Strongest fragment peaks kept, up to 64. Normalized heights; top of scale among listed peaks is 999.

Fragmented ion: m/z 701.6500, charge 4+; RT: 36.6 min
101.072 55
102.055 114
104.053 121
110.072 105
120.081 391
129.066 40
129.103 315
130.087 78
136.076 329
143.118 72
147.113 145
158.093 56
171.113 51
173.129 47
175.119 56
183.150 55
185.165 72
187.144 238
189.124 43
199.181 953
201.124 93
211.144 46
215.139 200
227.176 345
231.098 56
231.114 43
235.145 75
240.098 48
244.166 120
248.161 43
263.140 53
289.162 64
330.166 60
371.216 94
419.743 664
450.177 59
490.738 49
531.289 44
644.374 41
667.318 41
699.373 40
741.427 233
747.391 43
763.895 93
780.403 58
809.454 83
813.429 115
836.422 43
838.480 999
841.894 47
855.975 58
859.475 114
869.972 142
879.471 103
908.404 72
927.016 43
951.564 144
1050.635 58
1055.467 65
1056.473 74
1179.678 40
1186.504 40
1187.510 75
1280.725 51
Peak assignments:
mz,ion
175.119,y1+
289.162,y2+
531.289,y4+
644.374,y5+
741.427,y6+
371.216,y6++
838.480,y7+
419.743,y7++
951.564,y8+
1050.635,y9+
1179.678,y10+
1280.725,y11+
859.475,y24+++
227.176,b2+
158.093,y1-NH3+
199.181,a2+
173.129,internal LS-CO
183.150,internal IP-CO
187.144,internal TL-CO
201.124,internal LS
211.144,internal IP
215.139,internal TL
231.098,internal TE
330.166,internal TEV
102.055,imm E
110.072,imm H
Leading candidate: LLSGGNTLHLVSTTKTEVIPPLIENR as its M+1 isotope
Posterior probability: 85%
Could also be: LLSGGN[+0.9840]TLHLVSTTKTEVIPPLIENR (prob. 5%)
Modifications: none
Calculated monoisotopic mass: 2801.5651 Da
Organism: Homo sapiens

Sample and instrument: The sample was sourced from Homo sapiens. Sample details: material: blood plasma; clinical group: obesity; extract: undepleted plasma digest. Enzymatic digestion was performed using trypsin. Fragmentation was done with HCD.